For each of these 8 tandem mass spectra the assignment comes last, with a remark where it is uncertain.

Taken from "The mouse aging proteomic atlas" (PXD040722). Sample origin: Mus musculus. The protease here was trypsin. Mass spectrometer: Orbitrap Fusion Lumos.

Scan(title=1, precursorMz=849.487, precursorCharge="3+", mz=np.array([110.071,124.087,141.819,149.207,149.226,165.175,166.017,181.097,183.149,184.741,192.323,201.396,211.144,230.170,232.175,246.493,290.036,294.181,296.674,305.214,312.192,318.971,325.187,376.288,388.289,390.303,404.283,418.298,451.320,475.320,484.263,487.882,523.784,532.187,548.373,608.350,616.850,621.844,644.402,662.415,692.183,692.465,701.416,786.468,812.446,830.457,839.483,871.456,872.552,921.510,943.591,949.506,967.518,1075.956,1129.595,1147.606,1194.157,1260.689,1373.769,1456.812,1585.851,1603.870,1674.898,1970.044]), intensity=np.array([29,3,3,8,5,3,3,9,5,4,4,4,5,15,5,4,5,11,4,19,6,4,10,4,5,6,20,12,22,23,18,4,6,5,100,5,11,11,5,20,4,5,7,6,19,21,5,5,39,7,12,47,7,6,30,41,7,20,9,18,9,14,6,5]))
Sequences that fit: unassigned
Neutral mass: 2545.439 Da

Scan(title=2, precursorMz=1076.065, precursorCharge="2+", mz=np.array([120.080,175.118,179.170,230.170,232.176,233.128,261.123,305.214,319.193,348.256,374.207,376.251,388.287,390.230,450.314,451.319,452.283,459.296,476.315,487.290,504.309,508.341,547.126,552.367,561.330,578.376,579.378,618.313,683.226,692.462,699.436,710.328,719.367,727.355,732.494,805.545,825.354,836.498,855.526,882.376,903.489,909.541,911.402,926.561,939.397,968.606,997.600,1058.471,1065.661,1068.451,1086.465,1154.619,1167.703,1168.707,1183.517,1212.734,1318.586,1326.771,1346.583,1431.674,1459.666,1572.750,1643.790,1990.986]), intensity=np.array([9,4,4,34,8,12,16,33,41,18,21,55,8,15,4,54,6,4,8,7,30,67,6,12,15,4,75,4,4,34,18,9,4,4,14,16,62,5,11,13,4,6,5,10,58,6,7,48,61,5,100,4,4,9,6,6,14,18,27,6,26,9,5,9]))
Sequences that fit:
  [+304.2071]-AQGC[+45.9877]DGGFPYLIAGK[+304.2071]: 90%
From protein: Dipeptidyl peptidase 1 (Ctsc, P97821) | Neutral mass: 2150.115 Da
Identified fragments:
F immonium 120.080
PY-28 internal 233.128
PY internal 261.123
tag ion 305.214
a1 348.256
PYL internal 374.207
b1 376.251
y1 451.319
a2 476.315
PYLI internal 487.290
b2 504.309
y2 508.341
b3 561.330
y3 579.378
y4 692.462
b4 710.328
y5 805.545
b5 825.354
b6 882.376
a7 911.402
b7 939.397
y6 968.606
a8 1058.471
y7 1065.661
b8-18 1068.451
b8 1086.465
b9 1183.517
y8 1212.734
a10 1318.586
y10 1326.771
b10 1346.583
a11 1431.674
b11 1459.666
b12 1572.750
b13 1643.790

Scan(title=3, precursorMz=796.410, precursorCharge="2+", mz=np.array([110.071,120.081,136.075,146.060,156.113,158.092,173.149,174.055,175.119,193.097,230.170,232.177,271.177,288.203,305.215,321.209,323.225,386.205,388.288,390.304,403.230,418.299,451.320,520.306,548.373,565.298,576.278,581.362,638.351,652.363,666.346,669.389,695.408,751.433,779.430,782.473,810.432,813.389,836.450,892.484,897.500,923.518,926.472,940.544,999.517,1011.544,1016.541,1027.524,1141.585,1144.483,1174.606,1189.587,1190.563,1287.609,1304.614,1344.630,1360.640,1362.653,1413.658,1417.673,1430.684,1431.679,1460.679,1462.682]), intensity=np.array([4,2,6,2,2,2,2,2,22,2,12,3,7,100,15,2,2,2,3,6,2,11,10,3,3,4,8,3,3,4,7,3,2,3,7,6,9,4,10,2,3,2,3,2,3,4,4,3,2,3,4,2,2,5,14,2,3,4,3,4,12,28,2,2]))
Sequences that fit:
  (tmtpro)-SM(ox)VLGYW(diox)DIR: 85%
  something else: 15%
Calculated mass: 1590.8037 Da | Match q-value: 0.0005 | From protein: Glutathione S-transferase Mu 5 (Gstm5, P48774) | Neutral mass: 1590.805 Da | Stretches of unproven order: S1-V3, G5-W7
Identified fragments:
Y immonium 136.075
y1-17 158.092
y1 175.119
y2-17 271.177
y2 288.203
tag ion 305.215
y3-17 386.205
y3 403.230
b3 638.351
b4 751.433
b7 1189.587
b8 1304.614

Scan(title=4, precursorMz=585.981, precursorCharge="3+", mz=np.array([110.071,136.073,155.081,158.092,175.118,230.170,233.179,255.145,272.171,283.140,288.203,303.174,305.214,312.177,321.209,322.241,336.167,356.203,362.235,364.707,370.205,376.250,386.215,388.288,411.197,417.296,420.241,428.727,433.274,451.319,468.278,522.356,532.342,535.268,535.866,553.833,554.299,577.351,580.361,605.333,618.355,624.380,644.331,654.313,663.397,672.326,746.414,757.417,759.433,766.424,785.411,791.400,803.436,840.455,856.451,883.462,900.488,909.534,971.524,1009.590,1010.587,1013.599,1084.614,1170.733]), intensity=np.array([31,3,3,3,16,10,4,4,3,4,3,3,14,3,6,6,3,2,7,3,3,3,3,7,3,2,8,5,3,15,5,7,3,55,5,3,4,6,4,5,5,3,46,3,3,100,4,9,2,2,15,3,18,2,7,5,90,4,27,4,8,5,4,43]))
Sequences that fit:
  (tmtpro)-DN(deam)HLAPGQQTTLR: 99%
Calculated mass: 1754.9236 Da | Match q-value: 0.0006 | From protein: Complement C3 (C3, P01027) | Neutral mass: 1754.921 Da | Stretches of unproven order: Q9-T11
Identified fragments:
H immonium 110.071
PG internal 155.081
y1-17 158.092
y1 175.118
PGQ internal 283.140
y2 288.203
tag ion 305.214
y6-18^2+ 364.707
PGQQ internal 411.197
b1 420.241
b5^2+ 428.727
b2 535.268
y5 618.355
a3 644.331
b3-18 654.313
b3 672.326
y6 746.414
a4 757.417
b4 785.411
y7 803.436
b5 856.451
y8-17 883.462
y8 900.488
y9 971.524
y10 1084.614

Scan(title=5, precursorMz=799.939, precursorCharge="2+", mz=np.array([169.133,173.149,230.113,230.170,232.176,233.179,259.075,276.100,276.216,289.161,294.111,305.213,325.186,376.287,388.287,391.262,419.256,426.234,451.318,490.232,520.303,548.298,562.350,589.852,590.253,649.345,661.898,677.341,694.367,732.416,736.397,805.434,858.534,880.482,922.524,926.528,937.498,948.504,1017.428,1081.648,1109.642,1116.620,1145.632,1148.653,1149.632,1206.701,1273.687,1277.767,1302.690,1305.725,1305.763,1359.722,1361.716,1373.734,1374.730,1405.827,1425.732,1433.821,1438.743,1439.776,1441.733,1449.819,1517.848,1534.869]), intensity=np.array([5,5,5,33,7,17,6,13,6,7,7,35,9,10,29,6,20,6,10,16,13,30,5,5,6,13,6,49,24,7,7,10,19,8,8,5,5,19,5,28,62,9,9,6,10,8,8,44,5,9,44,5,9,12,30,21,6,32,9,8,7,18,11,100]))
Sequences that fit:
  (tmtpro)-NEEK(tmtpro)PVQM(ox): 99%
Calculated mass: 1597.8631 Da | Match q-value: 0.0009 | Neutral mass: 1597.863 Da | Peptide ends: one end was not made by the enzyme | Stretches of unproven order: none
Identified fragments:
y2-64 230.113
y2-18 276.100
y2 294.111
tag ion 305.213
PVQ internal 325.186
a1 391.262
b1 419.256
y4-64 426.234
y4 490.232
a2 520.303
b2 548.298
a3 649.345
b3 677.341
y5-64 858.534
y5 922.524
a4 1081.648
b4 1109.642
y7-64 1116.620
b5 1206.701
a6 1277.767
b6 1305.763
a7 1405.827
b7 1433.821

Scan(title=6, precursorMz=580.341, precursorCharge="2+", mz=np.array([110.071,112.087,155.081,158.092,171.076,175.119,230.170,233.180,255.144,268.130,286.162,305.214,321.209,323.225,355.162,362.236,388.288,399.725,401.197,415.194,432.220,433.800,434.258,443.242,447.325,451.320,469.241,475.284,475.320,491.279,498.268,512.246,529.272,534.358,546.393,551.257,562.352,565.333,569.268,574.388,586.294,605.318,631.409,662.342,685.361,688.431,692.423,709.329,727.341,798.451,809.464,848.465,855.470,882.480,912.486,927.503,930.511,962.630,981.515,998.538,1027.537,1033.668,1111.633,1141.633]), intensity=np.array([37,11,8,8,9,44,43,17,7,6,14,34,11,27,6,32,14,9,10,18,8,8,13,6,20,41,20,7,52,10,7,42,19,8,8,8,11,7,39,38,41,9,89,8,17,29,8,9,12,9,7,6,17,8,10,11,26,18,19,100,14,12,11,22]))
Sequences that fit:
  (tmtpro)-GLVGPP(ox)GSR: 70%
  something else: 30%
Neutral mass: 1158.667 Da
Identified fragments:
R-17 immonium 112.087
y1-17 158.092
y1 175.119
GPP(ox) internal 268.130
tag ion 305.214
PP(ox)GS internal 355.162
b1 362.236
y8^2+ 399.725
y4-17 415.194
y4 432.220
a2 447.325
b2 475.320
y5-17 512.246
y5 529.272
a3 546.393
y6-17 569.268
b3 574.388
y6 586.294
b4 631.409
y7 685.361
y8 798.451

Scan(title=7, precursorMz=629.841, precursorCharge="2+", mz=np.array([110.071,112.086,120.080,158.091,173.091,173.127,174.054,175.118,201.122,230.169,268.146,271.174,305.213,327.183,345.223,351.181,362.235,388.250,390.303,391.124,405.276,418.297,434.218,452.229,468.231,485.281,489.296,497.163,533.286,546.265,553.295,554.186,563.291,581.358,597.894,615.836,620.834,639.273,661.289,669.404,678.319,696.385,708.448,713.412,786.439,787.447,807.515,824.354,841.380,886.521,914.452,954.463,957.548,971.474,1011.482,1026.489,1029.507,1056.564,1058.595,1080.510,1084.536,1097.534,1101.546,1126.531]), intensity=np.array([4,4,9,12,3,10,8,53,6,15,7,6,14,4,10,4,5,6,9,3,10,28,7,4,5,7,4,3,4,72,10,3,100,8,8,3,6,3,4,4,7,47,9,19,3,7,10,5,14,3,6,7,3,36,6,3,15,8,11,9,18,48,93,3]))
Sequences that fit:
  (tmtpro)-LYDW(diox)GLR: 90%
Calculated mass: 1257.6678 Da | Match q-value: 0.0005 | From protein: MICOS complex subunit Mic26 (Apoo, Q9DCZ4) | Neutral mass: 1257.667 Da | Stretches of unproven order: none
Identified fragments:
R-17 immonium 112.086
y1-17 158.091
y1 175.118
y2-17 271.174
tag ion 305.213
y3 345.223
a1 390.303
DW(diox)G internal 391.124
b1 418.297
YDW(diox) internal 497.163
y4-17 546.265
YDW(diox)G internal 554.186
y4 563.291
b2 581.358
prec-18^2+ 620.834
y5-17 661.289
y5 678.319
b3 696.385
y6-17 824.354
y6 841.380
b4 914.452
b5 971.474

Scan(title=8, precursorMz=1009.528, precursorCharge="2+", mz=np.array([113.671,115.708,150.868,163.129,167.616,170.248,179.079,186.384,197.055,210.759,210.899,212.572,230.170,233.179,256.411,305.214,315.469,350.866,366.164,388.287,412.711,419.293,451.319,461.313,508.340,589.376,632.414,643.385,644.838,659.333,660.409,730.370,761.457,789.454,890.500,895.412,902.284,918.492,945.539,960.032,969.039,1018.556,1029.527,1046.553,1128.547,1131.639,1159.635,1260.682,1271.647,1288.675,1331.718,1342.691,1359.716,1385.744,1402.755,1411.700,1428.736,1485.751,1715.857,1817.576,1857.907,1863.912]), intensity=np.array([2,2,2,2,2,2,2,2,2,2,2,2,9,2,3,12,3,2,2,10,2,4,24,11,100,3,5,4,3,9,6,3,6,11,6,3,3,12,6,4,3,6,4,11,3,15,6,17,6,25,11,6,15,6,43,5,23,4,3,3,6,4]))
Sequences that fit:
  [+304.2071]-RQAEEQLEAC[+45.9877]GK[+304.2071] isolated at M+2: 90%
From protein: Plasmalemma vesicle associated protein (Plvap, G3X924) | Neutral mass: 2017.041 Da (M+2 peak)
Identified fragments:
tag ion 305.214
y1 451.319
b1 461.313
y2 508.340
b2 589.376
a3 632.414
b3-17 643.385
b8^2+ 644.838
b3 660.409
a4 761.457
b4 789.454
a5 890.500
b5 918.492
a6 1018.556
b6-17 1029.527
b6 1046.553
a7 1131.639
b7 1159.635
a8 1260.682
b8-17 1271.647
b8 1288.675
a9 1331.718
b9-17 1342.691
b9 1359.716